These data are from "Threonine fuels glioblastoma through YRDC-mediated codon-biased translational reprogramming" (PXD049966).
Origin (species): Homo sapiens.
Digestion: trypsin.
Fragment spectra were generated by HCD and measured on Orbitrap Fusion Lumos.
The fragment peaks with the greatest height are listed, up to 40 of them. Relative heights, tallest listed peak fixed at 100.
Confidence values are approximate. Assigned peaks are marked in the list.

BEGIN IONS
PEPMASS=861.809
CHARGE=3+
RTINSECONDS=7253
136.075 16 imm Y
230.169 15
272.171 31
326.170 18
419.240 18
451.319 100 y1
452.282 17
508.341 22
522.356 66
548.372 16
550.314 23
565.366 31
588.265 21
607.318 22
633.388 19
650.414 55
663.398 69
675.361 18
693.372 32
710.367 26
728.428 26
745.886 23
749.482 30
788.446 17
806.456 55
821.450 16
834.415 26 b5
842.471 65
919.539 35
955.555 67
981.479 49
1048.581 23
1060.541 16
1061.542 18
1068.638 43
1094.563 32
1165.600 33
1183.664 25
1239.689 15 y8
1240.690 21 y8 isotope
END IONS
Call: [TMTpro]-SPTDEIANLVPSVQYVDK[TMTpro]
Probability: 0.60
Alternatives: [TMTpro]-IERIQNPDLWNSYQAK[TMTpro] (0.15)
Different peptides fit this precursor.
Probably mixed in: [TMTpro]-EATSILEENQALC[Carbamidomethyl]TITSFPR (3+), giving y2 272.171, y3 419.240, y5 607.318, b4 693.372, b5 806.456, y7 821.450, b6 919.539, y8 981.479, b7 1048.581, y9 1094.563, y10 1165.600